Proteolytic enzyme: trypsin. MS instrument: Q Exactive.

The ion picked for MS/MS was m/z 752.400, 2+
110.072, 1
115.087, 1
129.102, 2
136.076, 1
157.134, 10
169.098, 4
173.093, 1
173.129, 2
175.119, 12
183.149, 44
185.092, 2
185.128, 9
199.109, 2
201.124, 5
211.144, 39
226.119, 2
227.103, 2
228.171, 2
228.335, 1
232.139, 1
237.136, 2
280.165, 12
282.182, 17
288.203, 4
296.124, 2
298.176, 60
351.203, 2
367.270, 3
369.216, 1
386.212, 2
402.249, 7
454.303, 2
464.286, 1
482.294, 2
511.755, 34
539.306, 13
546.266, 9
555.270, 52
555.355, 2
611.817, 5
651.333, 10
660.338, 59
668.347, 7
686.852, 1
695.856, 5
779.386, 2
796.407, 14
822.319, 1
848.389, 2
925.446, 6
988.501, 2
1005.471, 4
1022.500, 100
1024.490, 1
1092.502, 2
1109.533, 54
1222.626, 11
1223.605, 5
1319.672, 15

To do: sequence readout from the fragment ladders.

In neutral form, the 2+ precursor at m/z 752.400 has a mass of 1502.785 Da.

y fragments, read from the C-terminus, starting with one water and one proton (19.018):
y1 175.119: +156.101 = R
y2 288.203: +113.084 = L/I
y3 402.249: +114.046 = N
y4 539.306: +137.057 = H
y5 668.347: +129.041 = E
y6 796.407: +128.060 = Q
y7 925.446: +129.039 = E
y8 1022.500: +97.054 = P
y9 1109.533: +87.033 = S
y10 1222.626: +113.093 = L/I
y11 1319.672: +97.046 = P
Intact peptide (MH+) less the final y ion: 184.12 = possibly A + L/I

In the b series, reading runs from the N-terminus and begins at a proton (1.007):
b2 185.128: +184.121 = possibly A + L/I
b3 282.182: +97.054 = P
b5 482.294: +200.112 = possibly L/I + S, or T + V

Combined: [gap 184.121]PLSPEQEHNLR. These steps give only the mass of each gap. I and L are not distinguished.

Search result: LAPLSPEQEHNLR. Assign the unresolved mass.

184.121 = LA (calculated 184.121)
The whole peptide comes to 1502.784 Da, against 1502.785 measured.

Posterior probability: 0.99
Fragment matches:
- 110.07: imm. H
- 157.13: a2
- 169.10: int. AP
- 173.13: int. LS-28
- 175.12: y1
- 183.15: int. PL-28
- 185.09: int. SP
- 185.13: b2
- 199.11: int. PE-28
- 201.12: int. LS
- 211.14: int. PL
- 227.10: int. PE
- 280.17: int. PLS-18
- 282.18: b3
- 288.20: y2
- 298.18: int. PLS
- 369.22: int. APLS
- 402.25: y3
- 454.30: a5
- 464.29: b5-18
- 482.29: b5
- 511.76: y8(2+)
- 539.31: y4
- 546.27: y9-18(2+)
- 555.27: y9(2+)
- 611.82: y10(2+)
- 660.34: y11(2+)
- 668.35: y5
- 686.85: y12-18(2+)
- 695.86: y12(2+)
- 779.39: y6-17
- 796.41: y6
- 925.45: y7
- 1005.47: y8-17
- 1022.50: y8
- 1092.50: y9-17
- 1109.53: y9
- 1222.63: y10
- 1319.67: y11